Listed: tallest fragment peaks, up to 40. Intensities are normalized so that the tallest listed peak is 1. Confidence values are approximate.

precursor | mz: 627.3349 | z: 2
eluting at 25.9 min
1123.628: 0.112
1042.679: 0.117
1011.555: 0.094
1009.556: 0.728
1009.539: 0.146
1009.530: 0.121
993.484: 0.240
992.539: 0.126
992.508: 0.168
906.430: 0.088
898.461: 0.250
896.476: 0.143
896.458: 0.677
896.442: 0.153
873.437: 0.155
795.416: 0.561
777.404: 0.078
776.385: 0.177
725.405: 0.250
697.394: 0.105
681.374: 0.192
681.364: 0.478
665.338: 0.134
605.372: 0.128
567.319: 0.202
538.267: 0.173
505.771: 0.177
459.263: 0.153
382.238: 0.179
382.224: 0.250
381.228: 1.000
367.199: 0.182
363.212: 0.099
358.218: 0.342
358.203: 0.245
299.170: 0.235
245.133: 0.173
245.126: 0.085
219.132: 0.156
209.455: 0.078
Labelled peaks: 381.228: y(3)+ +PHK, 681.364: y(6)+ +SNV, 795.416: y(7)+ +N, 896.458: y(8)+ +T, 1009.539: y(9)+ +I, 245.133: b(2)+ +MI, 358.218: b(3)+ +I, 459.263: b(4)+ +T, 873.437: b(8)+, 363.212: y(3)-H2O+, 777.404: y(7)-H2O+, 992.508: y(9)-NH3+
Putative IDs:
1. MIITNSNVPHK: confident, 99%
Molecular formula: C54H92N16O16S; Bonds covered: 5 of 10; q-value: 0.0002; Protein match: Galactokinase (galK, A0ABY6HQW0); Location: 206-216; Protein's organism: Candidatus Lokiarchaeum; Order taken from the database: M1-I2, S6-V8, P9-K11

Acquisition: Sample source (organism): Candidatus Lokiarchaeum ossiferum. Recorded for this sample: material: formaldehyde-crosslinked cell lysate; treatment: anti-Lokiactin antibody pull-down; extract: immunoprecipitation, on-bead digest. Protease: trypsin. The spectra were recorded on timsTOF HT.